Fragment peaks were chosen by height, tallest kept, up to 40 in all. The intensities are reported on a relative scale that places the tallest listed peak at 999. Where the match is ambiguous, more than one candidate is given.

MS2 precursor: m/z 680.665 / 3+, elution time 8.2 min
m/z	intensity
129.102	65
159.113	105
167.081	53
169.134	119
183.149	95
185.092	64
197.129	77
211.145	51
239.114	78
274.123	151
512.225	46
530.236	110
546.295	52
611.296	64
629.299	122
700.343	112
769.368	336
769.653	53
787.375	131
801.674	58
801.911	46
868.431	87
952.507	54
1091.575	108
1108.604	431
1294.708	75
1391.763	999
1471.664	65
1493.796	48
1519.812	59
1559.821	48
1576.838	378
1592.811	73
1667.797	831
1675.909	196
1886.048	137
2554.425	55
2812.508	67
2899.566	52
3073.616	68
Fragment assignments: {"1471.664": "y13", "1667.797": "y15", "274.123": "b3", "129.102": "y1-H2O"}
Hits: {"CGLVPVLAENYKTEGESCK": "tentative"}
Neutral mass: 2038.973 Da

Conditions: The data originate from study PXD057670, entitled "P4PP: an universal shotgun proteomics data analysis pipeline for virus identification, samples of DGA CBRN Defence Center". A shotgun proteomics data analysis pipeline and database were developed to identify human-infectious virus species from proteomic data. For evaluation, supernatants of Vero cell cultures infected with three Togaviridae (Rio Negro, Sindbis and Pixuna virus) and a negative sample were analysed. The sample: strain: Vero; material: cell culture supernatant; extract: SP3 bead-based trypsin digest. Enzymatic digestion was performed using trypsin. The measurements were made on Q Exactive.